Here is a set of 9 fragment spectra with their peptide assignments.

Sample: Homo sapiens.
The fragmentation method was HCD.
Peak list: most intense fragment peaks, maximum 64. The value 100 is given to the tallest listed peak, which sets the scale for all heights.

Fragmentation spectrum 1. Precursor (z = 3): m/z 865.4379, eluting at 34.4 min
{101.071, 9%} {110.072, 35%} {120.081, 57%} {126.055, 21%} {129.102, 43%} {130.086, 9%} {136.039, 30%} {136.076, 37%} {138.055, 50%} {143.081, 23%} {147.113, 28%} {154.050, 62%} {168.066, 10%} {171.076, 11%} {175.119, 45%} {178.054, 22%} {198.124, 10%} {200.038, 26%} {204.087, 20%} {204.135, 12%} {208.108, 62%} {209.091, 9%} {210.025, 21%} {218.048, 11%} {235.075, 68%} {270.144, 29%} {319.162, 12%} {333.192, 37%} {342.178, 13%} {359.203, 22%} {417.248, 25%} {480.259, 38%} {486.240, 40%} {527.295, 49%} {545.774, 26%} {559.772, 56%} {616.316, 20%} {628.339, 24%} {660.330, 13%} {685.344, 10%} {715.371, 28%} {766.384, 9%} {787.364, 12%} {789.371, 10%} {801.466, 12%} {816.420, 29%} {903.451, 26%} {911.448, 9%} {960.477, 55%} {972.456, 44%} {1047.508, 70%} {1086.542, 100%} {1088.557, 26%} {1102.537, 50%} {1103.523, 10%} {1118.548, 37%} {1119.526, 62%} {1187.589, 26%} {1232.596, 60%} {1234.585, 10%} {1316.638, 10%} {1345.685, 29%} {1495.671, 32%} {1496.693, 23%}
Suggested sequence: QPPTAAHTANFLLNASGSTSTPAPSR, highly likely, 90%
Mass error: +1.3 ppm
Explained intensity: 50%
Taxon: Homo sapiens
Precursor neutral mass: 2593.292 Da
Annotation:
101.071 → a(1)
110.072 → immonium H
120.081 → immonium F
143.081 → int. AA
175.119 → y(1)
198.124 → a(2)
208.108 → b(2)-H2O
209.091 → b(2)-NH3
270.144 → int. PTA
342.178 → y(3)-NH3
359.203 → y(3)
486.240 → b(10)-H2O^2
527.295 → y(5)
559.772 → y(12)^2
616.316 → b(12)-H2O^2
628.339 → y(6)
685.344 → b(7)-H2O
715.371 → y(7)
787.364 → b(8)-NH3
816.420 → y(8)
903.451 → y(9)
960.477 → y(10)
972.456 → b(10)-NH3
1047.508 → y(11)
1118.548 → y(12)
1119.526 → b(11)-NH3
1232.596 → y(13)
1345.685 → y(14)

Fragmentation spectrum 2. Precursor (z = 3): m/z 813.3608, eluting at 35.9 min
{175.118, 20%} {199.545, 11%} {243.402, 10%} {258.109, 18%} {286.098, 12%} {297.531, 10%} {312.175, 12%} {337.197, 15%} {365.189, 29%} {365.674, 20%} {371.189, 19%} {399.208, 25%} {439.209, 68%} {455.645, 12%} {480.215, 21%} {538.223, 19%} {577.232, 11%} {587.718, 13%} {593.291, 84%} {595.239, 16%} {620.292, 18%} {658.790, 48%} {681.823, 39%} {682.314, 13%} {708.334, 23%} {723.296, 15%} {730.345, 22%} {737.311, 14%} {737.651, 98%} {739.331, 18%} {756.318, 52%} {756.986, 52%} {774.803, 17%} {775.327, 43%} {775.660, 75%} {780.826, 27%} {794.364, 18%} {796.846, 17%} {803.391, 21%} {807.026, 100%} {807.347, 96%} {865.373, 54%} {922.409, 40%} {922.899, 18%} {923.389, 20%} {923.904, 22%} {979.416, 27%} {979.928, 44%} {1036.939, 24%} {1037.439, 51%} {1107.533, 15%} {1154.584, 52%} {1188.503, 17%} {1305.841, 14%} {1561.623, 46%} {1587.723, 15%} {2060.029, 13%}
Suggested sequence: LGGHDDLHDDLQEDFHGHSHR as its M+1 isotope, highly likely, 90%
Explained intensity: 71%
Taxon: Homo sapiens
Precursor neutral mass: 2437.061 Da (M+1 peak)
Annotation:
175.118 → y(1)
258.109 → int. QE
312.175 → y(2)
337.197 → a(4)
365.189 → b(4)
365.674 → y(6)^2
371.189 → int. LQE
399.208 → y(3)
439.209 → y(7)^2
480.215 → b(5)
538.223 → b(10)^2
577.232 → b(6)-H2O
593.291 → y(5)
595.239 → b(6)
658.790 → b(12)^2
681.823 → y(11)^2
708.334 → b(7)
730.345 → y(6)
737.311 → y(18)^3
737.651 → y(18)^3 M+1
739.331 → y(12)^2
756.318 → y(19)^3
775.327 → y(20)^3
775.660 → y(20)^3 M+1
780.826 → b(14)^2
796.846 → y(13)^2
807.026 → parent-H2O^3
807.347 → parent-NH3^3
865.373 → y(14)^2
922.899 → b(16)^2
979.416 → y(16)^2
1036.939 → y(17)^2
1037.439 → y(17)^2 M+1
1188.503 → b(11)

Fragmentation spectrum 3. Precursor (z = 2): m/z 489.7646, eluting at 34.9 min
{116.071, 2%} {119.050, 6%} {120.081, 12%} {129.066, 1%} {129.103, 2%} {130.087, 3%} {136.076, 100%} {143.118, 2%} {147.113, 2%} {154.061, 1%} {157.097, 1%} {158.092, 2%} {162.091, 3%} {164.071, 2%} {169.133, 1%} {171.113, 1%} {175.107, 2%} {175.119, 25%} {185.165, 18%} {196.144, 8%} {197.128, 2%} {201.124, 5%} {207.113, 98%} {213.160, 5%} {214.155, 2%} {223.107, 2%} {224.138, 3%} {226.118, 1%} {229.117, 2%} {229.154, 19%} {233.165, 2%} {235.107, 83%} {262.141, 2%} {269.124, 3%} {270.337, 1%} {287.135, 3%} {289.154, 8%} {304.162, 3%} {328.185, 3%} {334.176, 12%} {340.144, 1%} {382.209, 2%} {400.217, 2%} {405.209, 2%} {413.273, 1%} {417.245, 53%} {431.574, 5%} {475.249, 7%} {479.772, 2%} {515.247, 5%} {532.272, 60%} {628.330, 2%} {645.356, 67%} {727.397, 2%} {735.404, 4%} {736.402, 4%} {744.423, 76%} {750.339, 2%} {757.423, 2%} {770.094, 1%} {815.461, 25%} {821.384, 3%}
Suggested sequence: YAVIDIER, almost certain, 99%
Mass error: -3.6 ppm
Explained intensity: 84%
Taxon: Homo sapiens
Precursor neutral mass: 977.515 Da
Annotation:
136.076 → immonium Y
143.118 → int. AV-CO
158.092 → y(1)-NH3
171.113 → int. AV
175.119 → y(1)
185.165 → int. VI-CO
201.124 → int. ID-CO
207.113 → a(2)
213.160 → int. VI
229.117 → int. ID
235.107 → b(2)
287.135 → y(2)-NH3
304.162 → y(2)
328.185 → int. VID
334.176 → b(3)
400.217 → y(3)-NH3
417.245 → y(3)
515.247 → y(4)-NH3
532.272 → y(4)
628.330 → y(5)-NH3
645.356 → y(5)
727.397 → y(6)-NH3
744.423 → y(6)
815.461 → y(7)

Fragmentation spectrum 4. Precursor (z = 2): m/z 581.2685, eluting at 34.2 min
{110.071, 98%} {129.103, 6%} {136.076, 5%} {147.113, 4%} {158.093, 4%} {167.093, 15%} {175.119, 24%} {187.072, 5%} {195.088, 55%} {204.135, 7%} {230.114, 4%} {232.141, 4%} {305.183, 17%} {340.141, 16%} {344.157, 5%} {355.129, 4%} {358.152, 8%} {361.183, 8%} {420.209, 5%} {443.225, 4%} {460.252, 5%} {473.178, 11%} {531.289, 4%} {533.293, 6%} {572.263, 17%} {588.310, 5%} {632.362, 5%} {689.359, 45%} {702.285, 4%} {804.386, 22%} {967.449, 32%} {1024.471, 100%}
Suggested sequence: HGYDTQVGER, almost certain, 99%
Mass error: +1.2 ppm
Explained intensity: 89%
Taxon: Homo sapiens
Precursor neutral mass: 1160.522 Da
Annotation:
110.071 → immonium H
136.076 → immonium Y
158.093 → y(1)-NH3
167.093 → a(2)
175.119 → y(1)
187.072 → int. GE
195.088 → b(2)
230.114 → int. TQ
340.141 → b(3)-H2O
344.157 → y(3)-NH3
358.152 → b(3)
361.183 → y(3)
443.225 → y(4)-NH3
460.252 → y(4)
473.178 → b(4)
572.263 → parent-H2O^2
588.310 → y(5)
689.359 → y(6)
702.285 → b(6)
804.386 → y(7)
967.449 → y(8)
1024.471 → y(9)

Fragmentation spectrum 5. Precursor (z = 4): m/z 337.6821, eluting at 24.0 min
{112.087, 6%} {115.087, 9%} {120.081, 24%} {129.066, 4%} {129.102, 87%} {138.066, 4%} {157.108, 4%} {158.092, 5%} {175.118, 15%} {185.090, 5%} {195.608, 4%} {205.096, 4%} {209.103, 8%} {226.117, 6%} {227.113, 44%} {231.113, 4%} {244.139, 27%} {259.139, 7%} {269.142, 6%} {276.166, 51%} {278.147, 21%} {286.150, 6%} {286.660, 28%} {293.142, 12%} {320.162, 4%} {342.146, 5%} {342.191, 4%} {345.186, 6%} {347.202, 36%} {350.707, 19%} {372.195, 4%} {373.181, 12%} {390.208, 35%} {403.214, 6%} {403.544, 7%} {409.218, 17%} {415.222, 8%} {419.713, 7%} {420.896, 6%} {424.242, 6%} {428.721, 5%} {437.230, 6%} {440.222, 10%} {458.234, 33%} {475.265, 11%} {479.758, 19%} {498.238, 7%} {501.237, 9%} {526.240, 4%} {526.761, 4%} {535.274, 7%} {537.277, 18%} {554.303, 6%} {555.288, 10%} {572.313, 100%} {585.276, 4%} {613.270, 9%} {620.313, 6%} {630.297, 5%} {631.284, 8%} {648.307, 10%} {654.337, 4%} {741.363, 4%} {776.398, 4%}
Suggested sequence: SREQFKPQATR, almost certain, 99%
Mass error: -4.6 ppm
Explained intensity: 65%
Taxon: Homo sapiens
Precursor neutral mass: 1346.699 Da
Annotation:
112.087 → immonium R-NH3
120.081 → immonium F
157.108 → y(1)-H2O
158.092 → y(1)-NH3
175.118 → y(1)
226.117 → int. PQ
227.113 → b(2)-NH3
244.139 → b(2)
259.139 → y(2)-NH3
276.166 → y(2)
278.147 → y(5)-NH3^2
286.150 → int. RE
286.660 → y(5)^2
342.191 → y(6)-NH3^2
345.186 → a(3)
347.202 → y(3)
350.707 → y(6)^2
373.181 → b(3)
420.896 → y(10)^3
424.242 → y(7)^2
428.721 → b(7)-NH3^2
437.230 → b(7)^2
458.234 → y(4)-NH3
475.265 → y(4)
479.758 → y(8)-NH3^2
501.237 → b(4)
554.303 → y(5)-H2O
555.288 → y(5)-NH3
572.313 → y(5)
620.313 → a(5)
630.297 → b(5)-H2O
631.284 → b(5)-NH3
648.307 → b(5)
776.398 → b(6)

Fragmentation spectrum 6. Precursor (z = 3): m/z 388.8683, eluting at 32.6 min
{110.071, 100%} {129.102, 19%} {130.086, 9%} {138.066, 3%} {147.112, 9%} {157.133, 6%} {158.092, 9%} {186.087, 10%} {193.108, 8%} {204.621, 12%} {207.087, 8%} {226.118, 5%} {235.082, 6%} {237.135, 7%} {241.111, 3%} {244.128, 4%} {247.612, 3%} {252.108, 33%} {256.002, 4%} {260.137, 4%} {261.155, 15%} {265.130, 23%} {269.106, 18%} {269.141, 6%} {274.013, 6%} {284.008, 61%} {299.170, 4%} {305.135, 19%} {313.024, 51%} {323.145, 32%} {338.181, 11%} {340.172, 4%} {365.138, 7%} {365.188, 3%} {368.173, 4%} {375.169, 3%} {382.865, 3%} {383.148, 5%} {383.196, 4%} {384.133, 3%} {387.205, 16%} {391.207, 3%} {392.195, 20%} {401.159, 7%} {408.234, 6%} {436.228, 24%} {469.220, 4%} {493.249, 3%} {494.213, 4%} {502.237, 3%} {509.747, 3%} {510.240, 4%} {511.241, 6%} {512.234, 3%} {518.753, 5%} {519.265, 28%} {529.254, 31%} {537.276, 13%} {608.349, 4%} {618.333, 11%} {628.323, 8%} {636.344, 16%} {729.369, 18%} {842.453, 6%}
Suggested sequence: HNAITVHMNK, almost certain, 99%
Mass error: -3.3 ppm
Explained intensity: 73%
Taxon: Homo sapiens
Precursor neutral mass: 1163.583 Da
Annotation:
110.071 → immonium H
129.102 → y(1)-H2O
130.086 → y(1)-NH3
147.112 → y(1)
158.092 → int. NA-CO
186.087 → int. NA
235.082 → b(2)-NH3
237.135 → int. VH
241.111 → int. HM-CO
244.128 → y(2)-NH3
252.108 → b(2)
260.137 → b(5)-H2O^2
261.155 → y(2)
265.130 → y(4)^2
269.106 → int. HM
269.141 → b(5)^2
299.170 → int. NAI
305.135 → b(3)-H2O
323.145 → b(3)
338.181 → int. TVH
365.188 → y(6)^2
368.173 → int. VHM
375.169 → y(3)-NH3
382.865 → parent-H2O^3
383.148 → int. HMN
383.196 → parent-NH3^3
387.205 → b(7)^2
392.195 → y(3)
408.234 → a(4)
436.228 → b(4)
469.220 → int. TVHM
509.747 → b(9)^2
511.241 → y(4)-H2O
519.265 → b(5)-H2O
529.254 → y(4)
537.276 → b(5)
608.349 → a(6)
618.333 → b(6)-H2O
628.323 → y(5)
636.344 → b(6)
729.369 → y(6)
842.453 → y(7)

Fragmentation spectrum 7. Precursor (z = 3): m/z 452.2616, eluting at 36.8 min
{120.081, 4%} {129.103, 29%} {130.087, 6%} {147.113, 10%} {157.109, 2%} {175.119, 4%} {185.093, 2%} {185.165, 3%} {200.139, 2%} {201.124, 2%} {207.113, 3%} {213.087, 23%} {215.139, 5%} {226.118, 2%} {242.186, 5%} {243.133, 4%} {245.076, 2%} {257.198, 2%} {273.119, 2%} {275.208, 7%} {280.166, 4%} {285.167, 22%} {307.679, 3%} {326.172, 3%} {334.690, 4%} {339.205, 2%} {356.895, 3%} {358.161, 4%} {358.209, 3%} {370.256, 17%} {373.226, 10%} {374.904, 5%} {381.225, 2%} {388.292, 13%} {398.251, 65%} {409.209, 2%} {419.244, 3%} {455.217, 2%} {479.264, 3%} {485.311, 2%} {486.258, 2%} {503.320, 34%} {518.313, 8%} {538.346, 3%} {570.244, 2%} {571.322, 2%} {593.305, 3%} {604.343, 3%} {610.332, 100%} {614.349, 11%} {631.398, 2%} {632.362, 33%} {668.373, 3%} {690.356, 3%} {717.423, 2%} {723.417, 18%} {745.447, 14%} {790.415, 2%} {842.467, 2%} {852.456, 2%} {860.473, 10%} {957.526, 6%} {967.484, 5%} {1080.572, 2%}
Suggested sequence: RQLPDLEDLKK, almost certain, 99%
Mass error: +1.0 ppm
Explained intensity: 87%
Taxon: Homo sapiens
Precursor neutral mass: 1353.763 Da
Annotation:
129.103 → y(1)-H2O
130.087 → y(1)-NH3
147.113 → y(1)
185.093 → int. PD-CO
213.087 → int. PD
215.139 → int. LE-CO
242.186 → int. LK
243.133 → int. LE
245.076 → int. ED
257.198 → y(2)-H2O
275.208 → y(2)
285.167 → b(2)
307.679 → y(5)-H2O^2
326.172 → int. LPD
339.205 → int. QLP
358.161 → int. DLE
370.256 → a(3)
373.226 → y(6)^2
381.225 → b(3)-NH3
388.292 → y(3)
398.251 → b(3)
455.217 → int. PDLE
479.264 → y(8)^2
485.311 → y(4)-H2O
486.258 → int. EDLK
503.320 → y(4)
570.244 → int. PDLED
593.305 → b(5)-NH3
610.332 → b(5)
614.349 → y(5)-H2O
632.362 → y(5)
723.417 → b(6)
745.447 → y(6)
842.467 → y(7)-H2O
852.456 → b(7)
860.473 → y(7)
957.526 → y(8)
967.484 → b(8)
1080.572 → b(9)

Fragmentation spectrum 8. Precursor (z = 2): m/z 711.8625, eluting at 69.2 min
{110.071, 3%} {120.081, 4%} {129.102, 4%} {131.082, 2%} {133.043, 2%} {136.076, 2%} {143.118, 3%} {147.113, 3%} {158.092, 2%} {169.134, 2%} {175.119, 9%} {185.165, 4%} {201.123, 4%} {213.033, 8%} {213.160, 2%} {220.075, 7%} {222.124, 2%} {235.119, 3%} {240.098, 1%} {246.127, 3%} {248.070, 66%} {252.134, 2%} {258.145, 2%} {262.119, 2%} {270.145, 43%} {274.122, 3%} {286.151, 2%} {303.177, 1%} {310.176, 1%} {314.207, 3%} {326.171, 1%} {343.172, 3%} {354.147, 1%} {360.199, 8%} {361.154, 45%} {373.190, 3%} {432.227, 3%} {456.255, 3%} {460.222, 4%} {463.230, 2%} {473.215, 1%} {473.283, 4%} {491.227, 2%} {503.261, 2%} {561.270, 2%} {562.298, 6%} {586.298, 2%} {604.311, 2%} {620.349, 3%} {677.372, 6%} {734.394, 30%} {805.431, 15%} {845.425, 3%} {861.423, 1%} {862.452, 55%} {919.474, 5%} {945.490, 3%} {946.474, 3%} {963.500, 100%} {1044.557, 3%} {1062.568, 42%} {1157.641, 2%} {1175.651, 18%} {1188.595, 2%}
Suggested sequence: SC(+57.02)LVTGAGGFLGQR, almost certain, 99%
Mass error: +1.3 ppm
Explained intensity: 82%
Taxon: Homo sapiens
Precursor neutral mass: 1421.710 Da
Annotation:
120.081 → immonium F
133.043 → immonium C(cam)
158.092 → y(1)-NH3
175.119 → y(1)
185.165 → int. LV-CO
201.123 → int. VT
213.160 → int. LV
220.075 → a(2)
246.127 → int. C(+57.02)L-CO
248.070 → b(2)
258.145 → int. VTG
262.119 → int. GGF
274.122 → int. C(+57.02)L
286.151 → y(2)-NH3
303.177 → y(2)
314.207 → int. LVT
343.172 → y(3)-NH3
360.199 → y(3)
361.154 → b(3)
373.190 → int. C(+57.02)LV
432.227 → a(4)
456.255 → y(4)-NH3
460.222 → b(4)
473.283 → y(4)
561.270 → b(5)
620.349 → y(5)
677.372 → y(6)
734.394 → y(7)
805.431 → y(8)
845.425 → y(9)-NH3
862.452 → y(9)
945.490 → y(10)-H2O
946.474 → y(10)-NH3
963.500 → y(10)
1044.557 → y(11)-H2O
1062.568 → y(11)
1157.641 → y(12)-H2O
1175.651 → y(12)

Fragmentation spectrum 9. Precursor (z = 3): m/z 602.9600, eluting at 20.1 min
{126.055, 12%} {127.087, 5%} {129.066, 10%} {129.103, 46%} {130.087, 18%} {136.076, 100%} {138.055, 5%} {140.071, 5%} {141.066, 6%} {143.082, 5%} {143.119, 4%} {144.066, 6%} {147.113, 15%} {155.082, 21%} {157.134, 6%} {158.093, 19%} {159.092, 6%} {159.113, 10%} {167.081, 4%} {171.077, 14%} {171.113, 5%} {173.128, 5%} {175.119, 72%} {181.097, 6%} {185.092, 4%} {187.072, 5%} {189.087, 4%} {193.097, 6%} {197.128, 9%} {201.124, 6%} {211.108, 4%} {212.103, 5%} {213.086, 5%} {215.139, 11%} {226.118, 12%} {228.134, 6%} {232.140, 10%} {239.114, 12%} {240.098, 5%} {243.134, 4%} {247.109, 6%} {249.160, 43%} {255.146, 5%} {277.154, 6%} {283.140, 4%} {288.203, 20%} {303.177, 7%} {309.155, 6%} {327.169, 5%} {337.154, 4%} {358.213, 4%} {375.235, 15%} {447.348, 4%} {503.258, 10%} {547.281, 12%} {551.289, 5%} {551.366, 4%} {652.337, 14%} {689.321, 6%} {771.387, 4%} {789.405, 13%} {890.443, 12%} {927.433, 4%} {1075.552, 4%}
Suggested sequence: LYTEPGAGQTHTAASFR, highly likely, 90%
Mass error: -6.4 ppm
Explained intensity: 42%
Taxon: Homo sapiens
Precursor neutral mass: 1805.858 Da
Annotation:
136.076 → immonium Y
158.093 → y(1)-NH3
175.119 → y(1)
226.118 → int. PGA
249.160 → a(2)
277.154 → b(2)
283.140 → int. PGAG
551.289 → y(5)
652.337 → y(6)
771.387 → y(7)-H2O
789.405 → y(7)
890.443 → y(8)